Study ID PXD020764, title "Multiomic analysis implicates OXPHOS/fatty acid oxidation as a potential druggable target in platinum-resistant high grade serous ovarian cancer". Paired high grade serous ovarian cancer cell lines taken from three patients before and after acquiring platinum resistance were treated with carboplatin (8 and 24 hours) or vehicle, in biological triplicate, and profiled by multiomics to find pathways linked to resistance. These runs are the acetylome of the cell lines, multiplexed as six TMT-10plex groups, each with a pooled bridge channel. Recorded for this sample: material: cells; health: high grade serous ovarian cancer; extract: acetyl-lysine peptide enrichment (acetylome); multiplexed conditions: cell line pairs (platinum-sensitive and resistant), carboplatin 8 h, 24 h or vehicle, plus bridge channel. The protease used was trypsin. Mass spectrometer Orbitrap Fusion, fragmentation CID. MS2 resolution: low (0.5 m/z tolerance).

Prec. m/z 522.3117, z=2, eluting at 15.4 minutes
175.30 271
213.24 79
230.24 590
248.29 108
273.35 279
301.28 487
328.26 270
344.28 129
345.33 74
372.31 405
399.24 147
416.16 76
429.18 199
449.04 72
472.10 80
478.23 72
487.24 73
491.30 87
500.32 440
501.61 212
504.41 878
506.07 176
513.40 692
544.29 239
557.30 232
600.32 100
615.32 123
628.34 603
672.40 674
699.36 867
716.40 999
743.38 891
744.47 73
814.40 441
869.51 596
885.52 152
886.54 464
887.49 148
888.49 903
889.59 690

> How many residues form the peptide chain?
9 residues.

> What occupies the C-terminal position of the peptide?
R, that is, arginine.

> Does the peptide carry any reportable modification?
Yes. Modification(s): a TMT 6/10/11-plex tag on the N-terminus and acetylation on K8.

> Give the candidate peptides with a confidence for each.
1. [TMT6plex]-AAGAGAAK[Acetyl]R (0.99)

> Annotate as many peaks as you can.
743.38 y8; 699.36 b7; 513.40 precursor-18(2+); 672.40 y7; 628.34 b6; 869.51 b8; 301.28 b1; 500.32 b4; 372.31 b2 or y8(2+); 175.30 y1; 544.29 y5; 557.30 b5; 429.18 b3; 399.24 y3-17; 344.28 a2; 615.32 y6; 600.32 a6; 416.16 y3; 744.47 y8 13C; 487.24 y4

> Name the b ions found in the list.
b1, b3, b4, b5, b6, b7 and b8.